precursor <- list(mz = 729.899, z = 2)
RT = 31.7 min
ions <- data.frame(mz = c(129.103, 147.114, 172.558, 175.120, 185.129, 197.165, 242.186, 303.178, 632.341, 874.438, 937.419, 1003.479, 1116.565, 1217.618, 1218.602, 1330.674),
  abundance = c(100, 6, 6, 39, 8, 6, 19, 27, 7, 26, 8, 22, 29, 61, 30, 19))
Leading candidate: KLTLENQSLEQR
Confidence: almost certain
PTMs: none
Formula: C61H107N19O22
Calculated mass: 1457.7838 Da
Measured neutral mass: 1457.783 Da
Stretches of unproven order: K1-L2, N6-Q7, S8-E10
Matched peaks: 175.120 (y1), 242.186 (b2), 303.178 (y2), 632.341 (y5), 874.438 (y7), 1003.479 (y8), 1116.565 (y9), 1217.618 (y10)

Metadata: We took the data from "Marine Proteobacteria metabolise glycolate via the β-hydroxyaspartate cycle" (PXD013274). The origin of the sample is Paracoccus denitrificans PD1222. Cleaved with trypsin. The instrument was Q Exactive.